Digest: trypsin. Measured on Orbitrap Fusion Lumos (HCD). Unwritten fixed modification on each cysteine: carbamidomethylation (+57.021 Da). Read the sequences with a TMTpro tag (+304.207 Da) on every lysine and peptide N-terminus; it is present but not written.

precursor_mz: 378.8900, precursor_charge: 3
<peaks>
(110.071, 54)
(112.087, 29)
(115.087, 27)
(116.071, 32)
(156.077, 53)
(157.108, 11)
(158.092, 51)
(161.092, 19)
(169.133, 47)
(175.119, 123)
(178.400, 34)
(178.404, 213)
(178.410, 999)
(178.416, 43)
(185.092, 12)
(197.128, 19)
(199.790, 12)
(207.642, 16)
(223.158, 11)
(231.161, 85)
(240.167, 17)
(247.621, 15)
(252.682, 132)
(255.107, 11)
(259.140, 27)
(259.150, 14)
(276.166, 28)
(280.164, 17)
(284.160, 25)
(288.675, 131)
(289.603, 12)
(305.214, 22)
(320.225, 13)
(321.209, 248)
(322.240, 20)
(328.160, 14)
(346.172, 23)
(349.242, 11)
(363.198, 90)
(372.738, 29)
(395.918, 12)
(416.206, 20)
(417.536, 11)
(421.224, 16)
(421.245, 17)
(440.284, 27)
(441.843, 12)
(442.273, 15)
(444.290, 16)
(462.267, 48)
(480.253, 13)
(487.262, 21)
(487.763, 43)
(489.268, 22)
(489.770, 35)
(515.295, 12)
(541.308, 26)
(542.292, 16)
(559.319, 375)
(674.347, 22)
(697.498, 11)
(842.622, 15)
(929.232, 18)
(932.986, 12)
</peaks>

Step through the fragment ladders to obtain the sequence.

The precursor is at m/z 378.8900, its charge is 3+, and its neutral mass is 1133.648 Da.

y series from the C-terminal end, starting value H2O + H+ (19.018):
y1 175.119: +156.101 = R
y2 276.166: +101.047 = T
y3 363.198: +87.032 = S
y4 462.267: +99.069 = V
y5 559.319: +97.052 = P
y6 674.347: +115.028 = D
Remaining mass between the last y ion and MH+: 460.31 = R with the terminal +304.21

The matched peptide is RDPVSTR, calculated mass 1133.648 Da.

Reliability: confident
Marked peaks: 175.119 y1, 276.166 y2, 363.198 y3, 462.267 y4, 559.319 y5, 280.164 y5++, 674.347 y6, 231.161 b1++, 288.675 b2++, 157.108 y1-H2O, 158.092 y1-NH3, 259.140 y2-NH3, 346.172 y3-NH3, 541.308 y5-H2O, 542.292 y5-NH3, 421.245 b5-H2O++, 284.160 internal PVS, 112.087 Imm-R-NH3, 305.214 intact tag